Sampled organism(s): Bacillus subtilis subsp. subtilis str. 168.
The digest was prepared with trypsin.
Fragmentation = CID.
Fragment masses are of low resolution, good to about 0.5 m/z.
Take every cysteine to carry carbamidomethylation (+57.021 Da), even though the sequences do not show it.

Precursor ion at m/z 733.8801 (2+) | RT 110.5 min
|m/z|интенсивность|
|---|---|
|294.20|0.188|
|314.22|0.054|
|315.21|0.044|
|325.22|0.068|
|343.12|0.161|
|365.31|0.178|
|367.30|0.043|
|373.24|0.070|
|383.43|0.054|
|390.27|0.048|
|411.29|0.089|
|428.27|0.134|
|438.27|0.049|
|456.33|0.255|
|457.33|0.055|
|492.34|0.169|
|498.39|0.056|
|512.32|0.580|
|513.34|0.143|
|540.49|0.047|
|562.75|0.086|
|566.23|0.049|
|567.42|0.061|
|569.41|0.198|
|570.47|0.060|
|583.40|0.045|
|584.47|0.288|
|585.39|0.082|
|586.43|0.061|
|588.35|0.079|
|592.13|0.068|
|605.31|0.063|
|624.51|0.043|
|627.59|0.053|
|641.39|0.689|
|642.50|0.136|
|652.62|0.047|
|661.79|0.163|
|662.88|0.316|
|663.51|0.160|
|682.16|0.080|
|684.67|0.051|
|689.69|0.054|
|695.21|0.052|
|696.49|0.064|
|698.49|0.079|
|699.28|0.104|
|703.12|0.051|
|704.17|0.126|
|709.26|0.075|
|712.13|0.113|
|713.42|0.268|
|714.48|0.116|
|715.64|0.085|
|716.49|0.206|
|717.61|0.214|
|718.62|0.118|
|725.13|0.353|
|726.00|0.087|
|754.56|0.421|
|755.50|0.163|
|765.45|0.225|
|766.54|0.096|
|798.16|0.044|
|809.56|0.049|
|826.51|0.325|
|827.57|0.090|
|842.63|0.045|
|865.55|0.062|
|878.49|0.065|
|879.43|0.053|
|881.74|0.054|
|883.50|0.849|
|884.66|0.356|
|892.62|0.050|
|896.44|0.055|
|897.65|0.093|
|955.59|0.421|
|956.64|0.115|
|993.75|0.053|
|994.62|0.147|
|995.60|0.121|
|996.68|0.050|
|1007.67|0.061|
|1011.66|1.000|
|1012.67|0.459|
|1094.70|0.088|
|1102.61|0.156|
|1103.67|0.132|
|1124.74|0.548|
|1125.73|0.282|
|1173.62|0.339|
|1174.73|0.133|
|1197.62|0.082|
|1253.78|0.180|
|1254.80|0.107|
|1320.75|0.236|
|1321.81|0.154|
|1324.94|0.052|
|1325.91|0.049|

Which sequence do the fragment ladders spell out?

The neutral mass calculated from the precursor m/z 733.8801 and charge 2+ is 1465.746 Da.

y series read C-terminus first; origin at water plus a proton (19.018):
y2 294.20: +275.18 = possibly C(+57.02) + D, or F + K/Q, or K/Q + M(+15.99) (order not shown)
y3 365.31: +71.11 = A
y4 512.32: +147.01 = F
y5 641.39: +129.07 = E
y6 754.56: +113.17 = L/I
y7 883.50: +128.94 = E
y8 1011.66: +128.16 = K/Q
y9 1124.74: +113.08 = L/I
y10 1253.78: +129.04 = E
Subtract the last y ion from the whole peptide (MH+): 212.97 = possibly G + R, or N + V (order not shown)

b ladder, read from the N-terminal end, beginning with a proton (1.007):
b ion 343.12: +342.11 = possibly R + W (order not shown)
b ion 456.33: +113.21 = L/I
b ion 584.47: +128.14 = K/Q
b ion 713.42: +128.95 = E
b ion 826.51: +113.09 = L/I
b ion 955.59: +129.08 = E
b ion 1102.61: +147.02 = F
b ion 1173.62: +71.01 = A
b ion 1320.75: +147.13 = F
Subtracting water and the last b ion from MH+: 127.99 = K/Q

From these steps alone: [212.97]EL(K/Q)ELEFAF(K/Q). L = Leu or Ile.

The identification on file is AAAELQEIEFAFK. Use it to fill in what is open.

212.97: AAA, 213.111 by calculation
Its calculated mass is 1465.745 Da, and the precursor gives 1465.746.

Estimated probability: 99%
Annotated peaks:
294.20  y(2)
325.22  b(4)-H2O
343.12  b(4)
365.31  y(3)
428.27  a(5)
438.27  b(5)-H2O
456.33  b(5)
457.33  b(5) iso1
512.32  y(4)
513.34  y(4) iso1
567.42  b(6)-NH3
584.47  b(6)
585.39  b(6) iso1
627.59  y(10)(2+)
641.39  y(5)
642.50  y(5) iso1
662.88  y(11)(2+)
696.49  b(7)-NH3
698.49  y(12)(2+)
713.42  b(7)
714.48  b(7) iso1
725.13  precursor-H2O(2+)
754.56  y(6)
755.50  y(6) iso1
809.56  b(8)-NH3
826.51  b(8)
827.57  b(8) iso1
865.55  y(7)-H2O
883.50  y(7)
884.66  y(7) iso1
955.59  b(9)
956.64  b(9) iso1
1011.66  y(8)
1012.67  y(8) iso1
1102.61  b(10)
1103.67  b(10) iso1
1124.74  y(9)
1125.73  y(9) iso1
1173.62  b(11)
1174.73  b(11) iso1
1253.78  y(10)
1254.80  y(10) iso1
1320.75  b(12)
1321.81  b(12) iso1